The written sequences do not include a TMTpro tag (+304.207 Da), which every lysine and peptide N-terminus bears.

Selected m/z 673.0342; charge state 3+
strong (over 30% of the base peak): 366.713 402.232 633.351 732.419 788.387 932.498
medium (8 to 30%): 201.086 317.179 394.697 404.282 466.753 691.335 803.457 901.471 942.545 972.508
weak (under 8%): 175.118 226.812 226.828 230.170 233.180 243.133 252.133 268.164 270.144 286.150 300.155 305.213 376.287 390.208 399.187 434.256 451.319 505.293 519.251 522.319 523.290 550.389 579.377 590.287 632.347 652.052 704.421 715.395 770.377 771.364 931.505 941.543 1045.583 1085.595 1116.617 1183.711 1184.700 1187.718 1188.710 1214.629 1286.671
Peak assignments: 175.118 -> y1; 201.086 -> internal AE; 243.133 -> internal EL; 252.133 -> internal PTA-18; 270.144 -> internal PTA; 286.150 -> y2-17; 300.155 -> internal VAE; 305.213 -> tag ion; 390.208 -> y3; 394.697 -> y7^2; 399.187 -> internal PTAE; 434.256 -> b1; 505.293 -> b2; 519.251 -> y4; 590.287 -> y5; 633.351 -> b3; 691.335 -> y6; 704.421 -> a4; 715.395 -> b4-17; 732.419 -> b4; 770.377 -> y7-18; 771.364 -> y7-17; 788.387 -> y7; 803.457 -> b5; 901.471 -> y8; 932.498 -> b6; 972.508 -> y9; 1045.583 -> b7; 1085.595 -> y10; 1116.617 -> b8; 1214.629 -> y11
Peptide: EAQVAELAIPTAESQR
Estimated confidence: very strong, 99%
Alternatives: -
Elemental formula: C80[13C]7H146N22[15N]2O30 | Matched intensity: 67% | Backbone bonds with an ion: 14 of 15 | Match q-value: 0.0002 | Precursor neutral mass: 2016.081 Da

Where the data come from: Digest: trypsin. The instrument in this experiment was Orbitrap Fusion Lumos.